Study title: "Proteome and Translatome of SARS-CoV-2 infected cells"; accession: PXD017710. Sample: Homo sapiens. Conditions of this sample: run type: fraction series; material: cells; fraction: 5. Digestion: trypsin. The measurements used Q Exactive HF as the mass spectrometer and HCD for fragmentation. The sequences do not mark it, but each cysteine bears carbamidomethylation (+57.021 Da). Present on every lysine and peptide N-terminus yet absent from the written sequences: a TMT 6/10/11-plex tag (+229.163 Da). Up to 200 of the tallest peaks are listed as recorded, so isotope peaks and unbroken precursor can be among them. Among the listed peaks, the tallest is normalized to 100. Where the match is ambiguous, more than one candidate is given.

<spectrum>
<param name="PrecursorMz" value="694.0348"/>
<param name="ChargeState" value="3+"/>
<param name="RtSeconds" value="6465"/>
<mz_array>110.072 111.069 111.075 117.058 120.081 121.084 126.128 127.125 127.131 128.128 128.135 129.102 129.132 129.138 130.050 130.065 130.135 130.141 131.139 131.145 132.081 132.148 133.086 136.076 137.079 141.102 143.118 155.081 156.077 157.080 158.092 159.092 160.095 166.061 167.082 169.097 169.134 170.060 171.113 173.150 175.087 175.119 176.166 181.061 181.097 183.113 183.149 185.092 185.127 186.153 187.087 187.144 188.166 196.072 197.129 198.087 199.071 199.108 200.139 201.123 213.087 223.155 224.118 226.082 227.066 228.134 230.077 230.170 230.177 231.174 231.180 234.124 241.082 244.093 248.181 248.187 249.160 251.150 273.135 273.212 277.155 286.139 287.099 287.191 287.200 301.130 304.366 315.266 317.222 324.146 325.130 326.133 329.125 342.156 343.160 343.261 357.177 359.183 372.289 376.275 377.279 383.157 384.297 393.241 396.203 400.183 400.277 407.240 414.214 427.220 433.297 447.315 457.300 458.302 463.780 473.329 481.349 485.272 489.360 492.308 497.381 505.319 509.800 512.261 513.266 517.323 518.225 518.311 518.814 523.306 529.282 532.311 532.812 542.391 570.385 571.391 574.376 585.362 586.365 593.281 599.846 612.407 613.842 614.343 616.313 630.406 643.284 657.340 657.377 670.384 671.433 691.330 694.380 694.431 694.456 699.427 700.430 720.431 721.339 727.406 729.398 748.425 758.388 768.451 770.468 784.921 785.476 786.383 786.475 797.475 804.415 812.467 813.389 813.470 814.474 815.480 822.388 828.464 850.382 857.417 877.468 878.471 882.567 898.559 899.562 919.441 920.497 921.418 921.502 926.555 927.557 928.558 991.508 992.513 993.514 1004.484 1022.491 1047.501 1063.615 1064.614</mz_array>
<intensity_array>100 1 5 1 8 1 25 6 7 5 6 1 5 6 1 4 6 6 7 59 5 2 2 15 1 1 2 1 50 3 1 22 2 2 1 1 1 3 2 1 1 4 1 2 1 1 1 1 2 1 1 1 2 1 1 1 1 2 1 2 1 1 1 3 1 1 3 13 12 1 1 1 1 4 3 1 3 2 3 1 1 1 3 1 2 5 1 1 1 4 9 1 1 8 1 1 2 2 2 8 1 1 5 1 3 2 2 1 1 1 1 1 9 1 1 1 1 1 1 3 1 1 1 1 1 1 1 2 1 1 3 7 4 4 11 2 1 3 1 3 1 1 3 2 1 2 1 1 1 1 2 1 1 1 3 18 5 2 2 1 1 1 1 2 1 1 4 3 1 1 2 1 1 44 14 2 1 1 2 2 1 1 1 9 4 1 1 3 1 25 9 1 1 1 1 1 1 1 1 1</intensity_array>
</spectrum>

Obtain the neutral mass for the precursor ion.
In daltons, 2079.083, from (m/z − 1.00728) × 3.

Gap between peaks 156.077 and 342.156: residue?
It works out to 186.079, which fits tryptophan (W) (residue mass 186.079).

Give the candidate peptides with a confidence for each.
  GIGIENIHYLNDGLWH - 99%

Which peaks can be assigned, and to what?
156.08: y1
342.16: y2
512.26: y4
287.19: b1
400.28: b2
457.30: b3
570.39: b4
699.43: b5
813.47: b6
926.56: b7
1063.62: b8
532.31: b8^2
613.84: b9^2
670.38: b10^2
727.41: b11^2
784.92: b12^2
324.15: y2-H2O
523.31: b8-H2O^2
542.39: a4
671.43: a5
785.48: a6
898.56: a7
143.12: IG-CO internal
171.11: IG internal
200.14: NI-CO internal
223.16: IH-CO internal
226.08: EN-H2O internal
228.13: NI internal
230.08: ND internal
244.09: EN internal
249.16: YL-CO internal
251.15: IH internal
273.14: HY-CO internal
277.16: YL internal
286.14: DGL internal
287.10: NDG internal
301.13: HY internal
343.16: LND internal
357.18: IEN internal
400.18: LNDG internal
414.21: IHY internal
110.07: imm(H)
136.08: imm(Y)
159.09: imm(W)
230.17: intact tag
126.13: reporter ion
127.13: reporter ion
127.13: reporter ion
128.13: reporter ion
128.14: reporter ion
129.13: reporter ion
129.14: reporter ion
130.14: reporter ion
130.14: reporter ion
131.14: reporter ion
131.15: reporter ion
111.08: imm(H) isotope
132.15: reporter ion isotope
137.08: imm(Y) isotope
157.08: y1 isotope
160.10: imm(W) isotope
231.17: intact tag isotope
458.30: b3 isotope
513.27: y4 isotope
532.81: b8^2 isotope
571.39: b4 isotope
614.34: b9^2 isotope
700.43: b5 isotope
786.48: a6 isotope
814.47: b6 isotope
815.48: b6 2nd isotope
899.56: a7 isotope
927.56: b7 isotope
928.56: b7 2nd isotope
1064.61: b8 isotope

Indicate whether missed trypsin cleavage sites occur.
Zero missed sites.